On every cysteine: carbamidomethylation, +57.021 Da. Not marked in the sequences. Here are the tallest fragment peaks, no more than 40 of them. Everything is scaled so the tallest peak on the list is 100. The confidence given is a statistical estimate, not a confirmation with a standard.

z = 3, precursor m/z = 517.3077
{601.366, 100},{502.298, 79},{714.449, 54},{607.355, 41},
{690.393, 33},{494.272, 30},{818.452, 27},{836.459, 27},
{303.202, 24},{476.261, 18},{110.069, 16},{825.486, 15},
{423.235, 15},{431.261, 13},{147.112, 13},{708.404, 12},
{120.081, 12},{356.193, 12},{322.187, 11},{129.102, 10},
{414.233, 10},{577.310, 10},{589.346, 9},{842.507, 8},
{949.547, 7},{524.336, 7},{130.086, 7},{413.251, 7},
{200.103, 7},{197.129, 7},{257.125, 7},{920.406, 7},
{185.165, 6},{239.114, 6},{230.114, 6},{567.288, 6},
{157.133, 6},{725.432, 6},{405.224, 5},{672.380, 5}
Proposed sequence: ALHTALTQIVAQGVK (firm, 99%)
Modified residues: none
Error: +1.6 ppm
Intensity explained: 91%
Backbone bonds with an ion: 11 of 14
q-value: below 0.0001
From protein: alanine--glyoxylate transaminase (SMACR_02504, A0A8S8ZFM6)
Residues: 323-337
Organism: Sordaria macrospora
Measured neutral mass: 1548.901 Da
Identified fragments: 147.112 is y1, 303.202 is y3, 431.261 is y4, 502.298 is y5, 601.366 is y6, 714.449 is y7, 842.507 is y8, 322.187 is b3, 423.235 is b4, 494.272 is b5, 607.355 is b6, 708.404 is b7, 836.459 is b8, 949.547 is b9, 129.102 is y1-H2O, 130.086 is y1-NH3, 413.251 is y4-H2O, 414.233 is y4-NH3, 825.486 is y8-NH3, 405.224 is b4-H2O, 476.261 is b5-H2O, 589.346 is b6-H2O, 690.393 is b7-H2O, 818.452 is b8-H2O, 157.133 is a2, 200.103 is AQ internal, 230.114 is TQ internal, 239.114 is HT internal, 257.125 is AQG internal, 356.193 is VAQG internal, 110.069 is H immonium

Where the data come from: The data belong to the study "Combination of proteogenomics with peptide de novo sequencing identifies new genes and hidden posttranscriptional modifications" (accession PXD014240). Taxonomy: Sordaria macrospora. The digesting enzyme was trypsin.